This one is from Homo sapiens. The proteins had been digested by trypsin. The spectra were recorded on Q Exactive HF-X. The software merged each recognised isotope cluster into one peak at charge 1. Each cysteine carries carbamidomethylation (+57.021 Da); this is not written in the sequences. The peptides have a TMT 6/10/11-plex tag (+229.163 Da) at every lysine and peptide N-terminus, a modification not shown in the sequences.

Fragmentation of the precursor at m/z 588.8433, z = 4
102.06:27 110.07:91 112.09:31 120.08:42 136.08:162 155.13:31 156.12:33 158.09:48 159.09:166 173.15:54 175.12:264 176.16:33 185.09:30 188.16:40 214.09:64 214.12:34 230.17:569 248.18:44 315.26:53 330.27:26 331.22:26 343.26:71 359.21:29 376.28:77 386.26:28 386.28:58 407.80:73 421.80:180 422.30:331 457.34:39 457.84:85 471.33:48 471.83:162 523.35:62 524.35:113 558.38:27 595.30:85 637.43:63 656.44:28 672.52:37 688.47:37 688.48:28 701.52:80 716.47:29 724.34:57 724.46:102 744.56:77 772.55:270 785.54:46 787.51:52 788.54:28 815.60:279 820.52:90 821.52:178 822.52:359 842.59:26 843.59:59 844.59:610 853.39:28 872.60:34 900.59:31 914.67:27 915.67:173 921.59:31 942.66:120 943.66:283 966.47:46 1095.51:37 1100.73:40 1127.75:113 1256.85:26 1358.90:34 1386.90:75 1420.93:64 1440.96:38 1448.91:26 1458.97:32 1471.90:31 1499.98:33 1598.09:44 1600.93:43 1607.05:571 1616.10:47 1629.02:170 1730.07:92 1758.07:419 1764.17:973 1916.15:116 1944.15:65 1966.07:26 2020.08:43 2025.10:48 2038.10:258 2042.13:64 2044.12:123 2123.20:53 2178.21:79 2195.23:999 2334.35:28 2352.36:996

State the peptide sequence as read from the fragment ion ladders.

The precursor is at m/z 588.8433, its charge is 4+, and its neutral mass is 2351.344 Da.

Starting from water plus a proton (19.018), the y series reads from the C-terminus:
y1 175.12: +156.10 = R
y? 595.30: +420.18 = a gap (residues unknown)
y? 724.34: +129.04 = E
y? 853.39: +129.05 = E
y? 966.47: +113.08 = L/I
y? 1095.51: +129.04 = E
Subtracting the last y ion from MH+: 1256.84 = a gap (residues unknown)

b series | from N-terminus | start H+ (1.007):
b1 359.21: +358.20 = E with the terminal +229.16
b2 716.47: +357.26 = K(+229.16)
b3 787.51: +71.04 = A
b4 900.59: +113.08 = L/I
b6 1386.90: +486.31 = a mass that would fit E + K(+229.16)
b7 1499.98: +113.08 = L/I
b8 1629.02: +129.04 = E
b9 1758.07: +129.05 = E
b10 1944.15: +186.08 = W
What is left from the last b ion to MH+ less water: 390.19 = a gap (residues unknown)

Between the cleavages of b 900.59 and y 1095.51, by the precursor mass: 357.26 = K(+229.16)
Between the cleavages of b 1944.15 and y 175.12, by the precursor mass: 234.09 = a mass that would fit A + Y, or F + S

That gives EKALKELEEW{234.09}R; these steps do not settle the rest. L stands for leucine or isoleucine, which have the same mass.

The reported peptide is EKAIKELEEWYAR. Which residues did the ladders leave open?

Gap 234.09 -> YA (234.100)
Whole peptide: calculated 2351.346 Da, measured 2351.344.

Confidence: confident, 99%
Fragment ions: 2352.36 -> prec, 230.17 -> cleaved tag, 1758.07 -> b9, 175.12 -> y1, 1629.02 -> b8, 159.09 -> imm(W), 136.08 -> imm(Y), 1916.15 -> a10, 1730.07 -> a9, 595.30 -> y4, 1386.90 -> b6, 1944.15 -> b10, 724.34 -> y5, 787.51 -> b3, 158.09 -> y1-17, 966.47 -> y7, 1095.51 -> y8, 1358.90 -> a6, 872.60 -> a4, 1499.98 -> b7, 900.59 -> b4, 112.09 -> imm(R-17), 359.21 -> b1, 716.47 -> b2, 853.39 -> y6, 688.48 -> a2, 102.06 -> imm(E), 331.22 -> a1